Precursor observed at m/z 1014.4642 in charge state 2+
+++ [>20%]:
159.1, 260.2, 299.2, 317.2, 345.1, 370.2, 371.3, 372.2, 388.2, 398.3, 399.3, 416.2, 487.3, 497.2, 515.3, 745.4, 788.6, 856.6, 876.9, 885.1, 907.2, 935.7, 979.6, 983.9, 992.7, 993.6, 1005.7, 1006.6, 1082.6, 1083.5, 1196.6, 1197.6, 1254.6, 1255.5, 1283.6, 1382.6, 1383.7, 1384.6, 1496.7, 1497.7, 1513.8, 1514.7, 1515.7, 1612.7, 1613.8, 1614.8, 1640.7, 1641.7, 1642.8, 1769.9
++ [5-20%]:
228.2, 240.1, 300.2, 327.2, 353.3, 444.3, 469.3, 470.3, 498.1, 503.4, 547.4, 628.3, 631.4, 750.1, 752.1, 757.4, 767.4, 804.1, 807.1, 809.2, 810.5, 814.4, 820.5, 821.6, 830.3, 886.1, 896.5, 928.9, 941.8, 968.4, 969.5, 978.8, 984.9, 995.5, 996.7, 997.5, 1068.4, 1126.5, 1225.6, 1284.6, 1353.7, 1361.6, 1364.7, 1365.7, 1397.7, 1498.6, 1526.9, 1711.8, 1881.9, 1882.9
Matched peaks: y2 = 260.2 | y3 = 388.2 | y4 = 503.4 | y5 = 631.4 | y6 = 745.4 | y7 = 896.5 | y8 = 1082.6 | y9 = 1196.6 | y10 = 1382.6 | y11 = 1513.8 | y11²⁺ = 757.4 | y12 = 1612.7 | y12²⁺ = 807.1 | y13 = 1711.8 | y13²⁺ = 856.6 | y14²⁺ = 907.2 | y15²⁺ = 935.7 | b4 = 317.2 | b5 = 416.2 | b6 = 515.3 | b11 = 1283.6 | b12 = 1397.7 | b14 = 1640.7 | b16 = 1881.9 | y3-H2O = 370.2 | y3-NH3 = 371.3 | y10-H2O = 1364.7 | y11-NH3 = 1496.7 | b4-H2O = 299.2 | b5-H2O = 398.3 | b6-H2O = 497.2 | b7-H2O = 628.3 | b8-H2O = 814.4 | a6 = 487.3 | parent-H2O²⁺ = 1005.7 | y3-NH3 iso1 = 372.2 | b5-H2O iso1 = 399.3 | b6-H2O iso1 = 498.1 | y8 iso1 = 1083.5 | y9 iso1 = 1197.6 | b11 iso1 = 1284.6 | y10 iso1 = 1383.7 | y11 iso1 = 1514.7 | y12 iso1 = 1613.8 | b14 iso1 = 1641.7 | b16 iso1 = 1882.9
Putative peptide: ASGTVVMWNWENQDQLK with a sodium ion in place of a proton (+21.982 Da) (unlocalised)
Probability: 90%
Neutral mass: 2026.914 Da

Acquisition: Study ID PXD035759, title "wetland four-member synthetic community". Conditions of this sample: organism: Ruminiclostridium cellulolyticum + Desulfovibrio vulgaris + Methanospirillum hungatei + Methanosaeta concilii; strain: H10 + Hildenborough + JF-1 + GP6; material: cells (quad-culture cell pellet); medium: modified VM medium with 10 g/L cellulose. The proteins had been digested by trypsin. The spectra come from LTQ Orbitrap Elite, and fragmentation was by HCD. MS2 resolution: low (0.5 m/z tolerance).